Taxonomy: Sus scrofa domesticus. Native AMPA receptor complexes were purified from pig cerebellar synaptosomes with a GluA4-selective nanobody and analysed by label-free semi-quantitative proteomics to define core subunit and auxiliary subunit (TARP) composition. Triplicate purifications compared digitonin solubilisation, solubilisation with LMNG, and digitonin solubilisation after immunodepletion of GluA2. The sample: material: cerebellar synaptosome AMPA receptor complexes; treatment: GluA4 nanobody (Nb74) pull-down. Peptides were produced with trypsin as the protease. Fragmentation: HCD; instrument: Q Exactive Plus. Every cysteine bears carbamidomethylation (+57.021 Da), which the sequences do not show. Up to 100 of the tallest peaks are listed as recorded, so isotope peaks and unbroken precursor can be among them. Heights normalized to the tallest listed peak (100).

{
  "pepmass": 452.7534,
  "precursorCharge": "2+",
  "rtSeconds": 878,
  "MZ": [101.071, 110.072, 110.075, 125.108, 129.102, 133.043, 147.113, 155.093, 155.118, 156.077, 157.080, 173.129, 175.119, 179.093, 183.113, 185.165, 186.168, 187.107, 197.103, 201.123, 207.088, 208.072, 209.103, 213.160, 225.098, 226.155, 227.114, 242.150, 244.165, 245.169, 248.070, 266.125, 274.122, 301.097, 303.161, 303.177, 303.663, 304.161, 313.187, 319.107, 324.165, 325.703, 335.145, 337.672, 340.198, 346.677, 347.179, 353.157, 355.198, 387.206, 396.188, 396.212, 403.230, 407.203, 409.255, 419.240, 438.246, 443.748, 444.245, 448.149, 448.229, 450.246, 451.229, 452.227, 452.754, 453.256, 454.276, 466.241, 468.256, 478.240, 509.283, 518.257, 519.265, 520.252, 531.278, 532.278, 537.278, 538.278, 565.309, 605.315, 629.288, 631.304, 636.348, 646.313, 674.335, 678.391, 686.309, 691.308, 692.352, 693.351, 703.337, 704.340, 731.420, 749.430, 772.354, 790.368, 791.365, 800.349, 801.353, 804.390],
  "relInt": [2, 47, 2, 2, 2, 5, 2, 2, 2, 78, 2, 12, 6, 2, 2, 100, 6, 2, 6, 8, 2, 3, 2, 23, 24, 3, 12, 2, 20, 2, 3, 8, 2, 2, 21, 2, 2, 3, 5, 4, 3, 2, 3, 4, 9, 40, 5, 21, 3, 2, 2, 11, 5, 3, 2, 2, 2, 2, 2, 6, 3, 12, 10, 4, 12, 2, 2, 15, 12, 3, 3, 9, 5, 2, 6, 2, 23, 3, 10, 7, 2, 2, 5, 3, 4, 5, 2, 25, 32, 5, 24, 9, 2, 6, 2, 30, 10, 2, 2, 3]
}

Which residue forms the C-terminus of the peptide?
Histidine (H)

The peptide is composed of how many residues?
8 residues in total.

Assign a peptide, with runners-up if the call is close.
#1 LVSHQLAH: 99%

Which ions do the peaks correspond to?
185.17,a2
156.08,y1
110.07,immonium H
346.68,y6++
692.35,y6
225.10,SH internal
213.16,b2
353.16,SHQ internal
303.16,y5++
466.24,SHQL internal
450.25,y4-H2O
227.11,y2
452.75,parent++
468.26,y4
396.21,y7++
565.31,b5
340.20,y3
266.13,HQ internal
605.32,y5
749.43,b7
197.10,SH-CO internal
186.17,a2 iso1
347.18,y6++ iso1
678.39,b6
313.19,QLA internal
693.35,y6 iso1
452.23,VSHQ internal
674.34,y6-H2O
337.67,y6-H2O++
324.17,VSH internal
335.15,SHQ-H2O internal
101.07,immonium Q
157.08,y1 iso1
209.10,y2-H2O
187.11,VS internal
303.66,y5++ iso1
444.25,parent-NH3++
453.26,parent++ iso1
731.42,b7-H2O
242.15,QL internal
443.75,parent-H2O++
387.21,y7-H2O++
419.24,b4-H2O
207.09,SH-H2O internal
Likely co-fragmented peptide: LSGQDVER/2 at m/z 452.23, with y1 175.12, b2 201.12, y2 304.16, y3 403.23, y4 518.26, y5 646.31, y6 703.34, y7 790.37